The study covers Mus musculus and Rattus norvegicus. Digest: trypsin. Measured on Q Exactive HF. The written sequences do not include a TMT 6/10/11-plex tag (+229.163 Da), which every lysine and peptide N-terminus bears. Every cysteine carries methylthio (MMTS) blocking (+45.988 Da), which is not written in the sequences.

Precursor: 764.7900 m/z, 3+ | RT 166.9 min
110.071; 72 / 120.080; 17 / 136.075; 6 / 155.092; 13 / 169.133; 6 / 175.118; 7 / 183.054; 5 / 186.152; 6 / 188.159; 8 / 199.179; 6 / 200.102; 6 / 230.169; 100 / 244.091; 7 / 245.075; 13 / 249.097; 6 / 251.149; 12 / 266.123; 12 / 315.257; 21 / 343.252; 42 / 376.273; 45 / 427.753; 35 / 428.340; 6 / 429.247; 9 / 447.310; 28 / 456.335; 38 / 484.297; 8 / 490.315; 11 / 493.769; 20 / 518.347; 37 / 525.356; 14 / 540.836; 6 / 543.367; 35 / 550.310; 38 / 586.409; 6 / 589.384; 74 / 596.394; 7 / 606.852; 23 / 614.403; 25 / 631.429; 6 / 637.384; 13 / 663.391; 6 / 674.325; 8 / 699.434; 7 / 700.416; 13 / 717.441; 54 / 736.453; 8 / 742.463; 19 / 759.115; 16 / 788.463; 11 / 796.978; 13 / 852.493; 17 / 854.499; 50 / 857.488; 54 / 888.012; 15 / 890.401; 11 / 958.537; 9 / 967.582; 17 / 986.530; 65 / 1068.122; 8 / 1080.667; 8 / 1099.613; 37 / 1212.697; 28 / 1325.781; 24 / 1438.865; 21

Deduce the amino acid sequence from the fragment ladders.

With a charge of 3+, the precursor at m/z 764.7900 amounts to 2291.348 Da as a neutral molecule.

For the y series, read from the C-terminus and start from water plus a proton (19.018):
y1 376.273: +357.255 = K(+229.16)
y2 447.310: +71.037 = A
y3 518.347: +71.037 = A
y4 589.384: +71.037 = A
y5 717.441: +128.057 = Q
y6 854.499: +137.058 = H
y7 967.582: +113.083 = L/I
y8 1080.667: +113.085 = L/I
The last y ion falls 1211.69 short of MH+, which corresponds to an unresolved gap

b-ion series, N-terminus onward, starting at 1.007 (a proton):
b1 343.252: +342.245 = L/I with the terminal +229.16
b2 456.335: +113.083 = L/I
b3 543.367: +87.032 = S
b4 614.403: +71.036 = A
b5 742.463: +128.060 = Q
b6 857.488: +115.025 = D
b7 986.530: +129.042 = E
b8 1099.613: +113.083 = L/I
b9 1212.697: +113.084 = L/I
b10 1325.781: +113.084 = L/I
b11 1438.865: +113.084 = L/I

The sequence assigned to this spectrum is LLSAQDEILLLHQAAAK, and its computed mass is 2291.362 Da. Caveat: nothing in these steps tells L from I.

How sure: 99%
Fragment ions: 110.071 immonium H; 200.102 int AQ; 230.169 whole tag; 244.091 int QD; 245.075 int DE; 251.149 int LH; 266.123 int HQ; 315.257 a1; 343.252 b1; 376.273 y1; 427.753 y6^2+; 428.340 a2; 447.310 y2; 456.335 b2; 484.297 y7^2+; 518.347 y3; 525.356 b3-H2O; 540.836 y8^2+; 543.367 b3; 586.409 a4; 589.384 y4; 596.394 b4-H2O; 614.403 b4; 700.416 y5-NH3; 717.441 y5; 742.463 b5; 759.115 prec-NH3^3+; 788.463 b12^2+; 852.493 b13^2+; 854.499 y6; 857.488 b6; 888.012 b14^2+; 958.537 a7; 967.582 y7; 986.530 b7; 1080.667 y8; 1099.613 b8; 1212.697 b9; 1325.781 b10; 1438.865 b11